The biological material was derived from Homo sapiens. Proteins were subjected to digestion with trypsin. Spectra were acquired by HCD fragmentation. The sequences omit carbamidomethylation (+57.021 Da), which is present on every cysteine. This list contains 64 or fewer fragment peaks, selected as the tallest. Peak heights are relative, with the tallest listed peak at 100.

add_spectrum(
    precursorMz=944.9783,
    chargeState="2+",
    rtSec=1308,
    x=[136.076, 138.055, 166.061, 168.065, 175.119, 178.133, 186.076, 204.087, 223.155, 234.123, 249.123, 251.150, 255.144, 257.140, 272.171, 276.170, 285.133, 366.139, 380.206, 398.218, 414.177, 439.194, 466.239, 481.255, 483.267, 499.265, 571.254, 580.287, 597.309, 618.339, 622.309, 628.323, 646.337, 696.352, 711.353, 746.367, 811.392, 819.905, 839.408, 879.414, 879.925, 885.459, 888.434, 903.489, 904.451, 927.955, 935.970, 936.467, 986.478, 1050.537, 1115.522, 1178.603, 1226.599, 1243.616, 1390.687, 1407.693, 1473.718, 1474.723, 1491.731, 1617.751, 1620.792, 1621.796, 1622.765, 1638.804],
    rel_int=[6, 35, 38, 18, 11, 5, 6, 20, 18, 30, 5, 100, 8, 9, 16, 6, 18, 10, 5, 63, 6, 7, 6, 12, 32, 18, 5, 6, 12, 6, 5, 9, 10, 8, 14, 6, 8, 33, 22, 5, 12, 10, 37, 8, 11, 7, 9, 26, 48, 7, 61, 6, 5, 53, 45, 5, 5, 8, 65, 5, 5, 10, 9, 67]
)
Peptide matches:
  IHFTFKEFQNNPNPR | near certain
Molecular formula: C87H125N25O23 | Precursor mass error: +2.1 ppm | Explained intensity: 79% | Bond coverage: 13 of 14 | Protein: Integrin alpha-M (ITGAM, P11215) | Residues: 198-212 | Protein's organism: Homo sapiens | Order taken from the database: P12-N13
Matched peaks: 251.150 [b2+], 1638.804 [y13+], 1491.731 [y12+], 398.218 [b3+], 1115.522 [y9+], 1243.616 [y10+], 986.478 [y8+], 1390.687 [y11+], 888.434 [y14++], 819.905 [y13++], 483.267 [y4+], 936.467 [precursor-NH3++], 839.408 [y7+], 223.155 [a2+], 285.133 [int. HF], 499.265 [b4+], 272.171 [y2+], 711.353 [y6+], 879.925 [y14-NH3++], 481.255 [b4-H2O+], 597.309 [y5+], 175.119 [y1+], 885.459 [b7-H2O+], 646.337 [b5+], 1621.796 [y13-H2O+ iso1], 935.970 [precursor-H2O++], 628.323 [b5-H2O+], 257.140 [int. HF-CO], 255.144 [y2-NH3+], 1474.723 [y12-H2O+ iso1], 811.392 [y13-NH3++], 1050.537 [b8+], 746.367 [y12++], 580.287 [y5-NH3+], 276.170 [int. FK], 466.239 [y4-NH3+], 1178.603 [b9+], 618.339 [a5+], 1620.792 [y13-H2O+], 1226.599 [y10-NH3+], 249.123 [int. FT], 1473.718 [y12-H2O+], 622.309 [y10++], 380.206 [b3-H2O+]